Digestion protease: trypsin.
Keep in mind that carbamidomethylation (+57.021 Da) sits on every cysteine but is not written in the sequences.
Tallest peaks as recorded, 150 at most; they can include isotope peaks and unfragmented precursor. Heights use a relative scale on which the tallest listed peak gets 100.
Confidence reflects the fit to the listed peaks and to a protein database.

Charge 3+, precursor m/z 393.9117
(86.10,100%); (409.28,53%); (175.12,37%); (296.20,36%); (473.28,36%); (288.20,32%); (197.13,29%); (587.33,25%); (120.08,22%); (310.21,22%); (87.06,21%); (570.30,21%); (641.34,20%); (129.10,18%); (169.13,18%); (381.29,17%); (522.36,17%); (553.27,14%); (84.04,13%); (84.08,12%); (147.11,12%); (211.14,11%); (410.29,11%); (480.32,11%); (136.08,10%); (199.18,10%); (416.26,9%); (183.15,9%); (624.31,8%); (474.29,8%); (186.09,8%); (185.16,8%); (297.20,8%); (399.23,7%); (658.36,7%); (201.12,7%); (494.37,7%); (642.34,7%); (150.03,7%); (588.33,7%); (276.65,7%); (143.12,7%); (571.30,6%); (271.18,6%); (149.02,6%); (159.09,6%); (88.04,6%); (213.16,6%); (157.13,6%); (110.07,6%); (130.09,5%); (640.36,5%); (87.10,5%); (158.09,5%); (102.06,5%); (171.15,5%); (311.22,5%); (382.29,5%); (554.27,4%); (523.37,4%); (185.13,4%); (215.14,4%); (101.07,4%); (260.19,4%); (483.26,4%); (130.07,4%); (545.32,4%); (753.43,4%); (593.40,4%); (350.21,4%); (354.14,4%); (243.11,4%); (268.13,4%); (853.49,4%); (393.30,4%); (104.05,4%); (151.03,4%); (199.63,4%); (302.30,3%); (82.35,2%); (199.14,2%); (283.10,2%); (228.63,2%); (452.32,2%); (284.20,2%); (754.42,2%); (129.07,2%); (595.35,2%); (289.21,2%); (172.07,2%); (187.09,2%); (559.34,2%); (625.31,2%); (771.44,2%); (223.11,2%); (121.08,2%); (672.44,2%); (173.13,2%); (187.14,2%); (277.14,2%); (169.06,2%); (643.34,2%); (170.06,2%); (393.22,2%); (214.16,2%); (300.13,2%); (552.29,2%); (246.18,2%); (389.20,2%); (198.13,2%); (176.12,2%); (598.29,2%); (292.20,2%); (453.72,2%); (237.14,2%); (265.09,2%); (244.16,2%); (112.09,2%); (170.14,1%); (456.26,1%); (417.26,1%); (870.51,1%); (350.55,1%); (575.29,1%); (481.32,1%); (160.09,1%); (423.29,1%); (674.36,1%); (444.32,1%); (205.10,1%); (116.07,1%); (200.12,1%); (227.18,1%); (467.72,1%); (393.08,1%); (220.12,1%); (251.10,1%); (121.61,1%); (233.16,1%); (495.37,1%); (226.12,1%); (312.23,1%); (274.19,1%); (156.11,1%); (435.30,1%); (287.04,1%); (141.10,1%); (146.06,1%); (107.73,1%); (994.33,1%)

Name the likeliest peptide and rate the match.
LPVVLANGQIR
Confidence: almost certain
Lower-ranked matches: none close

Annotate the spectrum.
y1 = 175.12; y2 = 288.20; y3 = 416.26; y4 = 473.28; y4++ = 237.14; y5 = 587.33; y6 = 658.36; y7 = 771.44; y8 = 870.51; b2 = 211.14; b3 = 310.21; b4 = 409.28; b5 = 522.36; b6 = 593.40; y1-NH3 = 158.09; y2-NH3 = 271.18; y3-NH3 = 399.23; y3-NH3++ = 200.12; y4-NH3 = 456.26; y4-NH3++ = 228.63; y5-NH3 = 570.30; y6-NH3 = 641.34; y7-NH3 = 754.42; y8-NH3 = 853.49; b3-H2O = 292.20; a2 = 183.15; a4 = 381.29; a5 = 494.37; int LA-CO = 157.13; int PV-CO = 169.13; int VV-CO = 171.15; int NG = 172.07; int LA = 185.13; int VL-CO = 185.16; int AN = 186.09; int PV = 197.13; int VV = 199.14; int VL = 213.16; int ANG = 243.11; int VLA = 284.20; int PVV = 296.20; int NGQ = 300.13; int VVL = 312.23; int PVVLA = 480.32; imm Q-NH3 = 84.04; imm L/I = 86.10; imm N = 87.06; imm Q = 101.07; imm R-NH3 = 112.09; imm L/I isotope = 87.10; int PV-CO isotope = 170.14; y1 isotope = 176.12; int PV isotope = 198.13; y2 isotope = 289.21; int PVV isotope = 297.20; b3 isotope = 311.22; a4 isotope = 382.29; b4 isotope = 410.29; y4 isotope = 474.29; int PVVLA isotope = 481.32; b5 isotope = 523.37; y5-NH3 isotope = 571.30; y5 isotope = 588.33; y6-NH3 isotope = 642.34